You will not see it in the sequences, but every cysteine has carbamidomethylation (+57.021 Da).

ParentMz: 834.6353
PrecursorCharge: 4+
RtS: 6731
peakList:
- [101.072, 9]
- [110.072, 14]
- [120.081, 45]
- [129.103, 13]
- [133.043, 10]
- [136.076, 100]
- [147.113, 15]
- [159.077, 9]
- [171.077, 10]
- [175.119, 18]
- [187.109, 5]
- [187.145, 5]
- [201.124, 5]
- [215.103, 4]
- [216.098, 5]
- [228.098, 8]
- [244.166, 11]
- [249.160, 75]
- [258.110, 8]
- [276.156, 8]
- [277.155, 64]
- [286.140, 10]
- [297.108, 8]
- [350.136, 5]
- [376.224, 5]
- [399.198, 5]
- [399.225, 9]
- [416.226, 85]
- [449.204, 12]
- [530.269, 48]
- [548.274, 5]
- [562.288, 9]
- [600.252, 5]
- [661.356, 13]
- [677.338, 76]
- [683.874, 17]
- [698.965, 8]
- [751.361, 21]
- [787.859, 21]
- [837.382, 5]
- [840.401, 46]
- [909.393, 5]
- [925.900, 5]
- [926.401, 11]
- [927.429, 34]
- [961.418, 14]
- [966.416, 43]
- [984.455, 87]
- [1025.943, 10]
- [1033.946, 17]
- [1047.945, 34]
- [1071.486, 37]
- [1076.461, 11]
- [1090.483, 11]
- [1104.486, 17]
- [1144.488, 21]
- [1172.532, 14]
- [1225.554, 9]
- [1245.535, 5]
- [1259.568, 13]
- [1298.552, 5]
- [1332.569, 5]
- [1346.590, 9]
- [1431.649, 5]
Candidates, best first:
#1 IYVDAVINHM(+15.99)SGNAVSAGTSSTCGSYFNPGSR [90%]
Theoretical neutral mass: 3334.4983 Da | Precursor mass error: +4.1 ppm | Explained intensity: 66% | Bonds covered: 15 of 31 | From protein: Alpha-amylase 2B (AMY2B, P19961) | Protein positions: 108-139 | Taxon: Homo sapiens | Measured neutral mass: 3334.512 Da
Assignments: 110.072 immonium H | 120.081 immonium F | 133.043 immonium C(cam) | 136.076 immonium Y | 159.077 internal-SA | 175.119 y1 | 187.109 internal-VS | 215.103 internal-VD | 216.098 internal-SAG | 249.160 a2 | 277.155 b2 | 286.140 internal-VDA | 376.224 b3 | 399.198 y4-NH3 | 399.225 internal-DAVI | 416.226 y4 | 449.204 internal-YVDA | 530.269 y5 | 562.288 b5 | 661.356 b6 | 677.338 y6 | 751.361 b14++ | 840.401 y7 | 909.393 y18-NH3++ | 927.429 y8 | 984.455 y9 | 1144.488 y10 | 1245.535 y11 | 1332.569 y12

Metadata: Species sampled: Homo sapiens. Experimental condition: material: stimulated saliva; extract: LysC and trypsin digest; method: nano-LC C18 reversed phase, Q Exactive HF, top12 DDA HCD. Proteolysis: trypsin. Fragmentation mode: HCD.